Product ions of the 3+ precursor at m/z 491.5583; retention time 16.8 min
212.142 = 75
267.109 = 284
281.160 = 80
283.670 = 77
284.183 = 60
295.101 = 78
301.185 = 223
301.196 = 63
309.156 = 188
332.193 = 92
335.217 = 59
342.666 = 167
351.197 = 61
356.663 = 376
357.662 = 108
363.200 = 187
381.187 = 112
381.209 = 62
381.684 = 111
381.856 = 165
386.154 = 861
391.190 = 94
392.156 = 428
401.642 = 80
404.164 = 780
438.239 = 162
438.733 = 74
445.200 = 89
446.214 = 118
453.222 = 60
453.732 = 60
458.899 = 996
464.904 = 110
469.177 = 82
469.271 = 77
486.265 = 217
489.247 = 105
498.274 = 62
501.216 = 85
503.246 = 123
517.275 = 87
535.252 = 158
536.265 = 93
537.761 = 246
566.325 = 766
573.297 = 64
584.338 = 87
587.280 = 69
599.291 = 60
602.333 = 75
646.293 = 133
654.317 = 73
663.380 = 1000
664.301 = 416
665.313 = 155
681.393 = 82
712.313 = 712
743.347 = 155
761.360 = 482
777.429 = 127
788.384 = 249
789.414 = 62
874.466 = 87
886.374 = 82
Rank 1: HEHPPNPPVS(ph)PGK
Probability correct: 99%
Competing matches: none
Chemical formula: C62H94N19O21P; Monoisotopic mass: 1471.6609 Da; Precursor error: -5.3 ppm; Share of listed intensity explained: 70%; From protein: Activating transcription factor 7-interacting protein 1 (ATF7IP, Q6VMQ6); Residues: 664-676; Taxon: Homo sapiens; Observed mass: 1471.653 Da; Residues whose order the peaks leave open: H1-E2, P5-N6, P8-V9, P11-K13
Ion assignments:
212.142 = 75 <?>
267.109 = 284 <b2>
281.160 = 80 <?>
283.670 = 77 <y6-H3PO4 2+>
284.183 = 60 <?>
295.101 = 78 <?>
301.185 = 223 <y3>
301.196 = 63 <?>
309.156 = 188 <PPN internal>
332.193 = 92 <y7-H3PO4 2+>
335.217 = 59 <?>
342.666 = 167 <?>
351.197 = 61 <?>
356.663 = 376 <b6 2+>
357.662 = 108 <?>
363.200 = 187 <?>
381.187 = 112 <y7 2+>
381.209 = 62 <?>
381.684 = 111 <?>
381.856 = 165 <?>
386.154 = 861 <b3-H2O>
391.190 = 94 <?>
392.156 = 428 <?>
401.642 = 80 <?>
404.164 = 780 <b3>
438.239 = 162 <?>
438.733 = 74 <?>
445.200 = 89 <b8-NH3 2+>
446.214 = 118 <HPPN internal>
453.222 = 60 <?>
453.732 = 60 <?>
458.899 = 996 <precursor-H3PO4 3+>
464.904 = 110 <?>
469.177 = 82 <?>
469.271 = 77 <y5-H3PO4>
486.265 = 217 <y10-H3PO4 2+>
489.247 = 105 <?>
498.274 = 62 <?>
501.216 = 85 <b4>
503.246 = 123 <b9 2+>
517.275 = 87 <?>
535.252 = 158 <y10 2+>
536.265 = 93 <?>
537.761 = 246 <b10-H3PO4 2+>
566.325 = 766 <y6-H3PO4>
573.297 = 64 <?>
584.338 = 87 <?>
587.280 = 69 <?>
599.291 = 60 <?>
602.333 = 75 <?>
646.293 = 133 <y6-H2O>
654.317 = 73 <?>
663.380 = 1000 <y7-H3PO4>
664.301 = 416 <y6>
665.313 = 155 <?>
681.393 = 82 <?>
712.313 = 712 <b6>
743.347 = 155 <y7-H2O>
761.360 = 482 <y7>
777.429 = 127 <y8-H3PO4>
788.384 = 249 <?>
789.414 = 62 <?>
874.466 = 87 <y9-H3PO4>
886.374 = 82 <?>

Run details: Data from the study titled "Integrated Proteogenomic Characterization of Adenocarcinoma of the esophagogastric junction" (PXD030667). Taxon: Homo sapiens. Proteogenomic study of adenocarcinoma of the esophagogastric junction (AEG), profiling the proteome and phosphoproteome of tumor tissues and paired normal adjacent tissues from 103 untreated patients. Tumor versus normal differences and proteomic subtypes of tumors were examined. The digest was prepared with trypsin. Spectra were acquired on autoflex.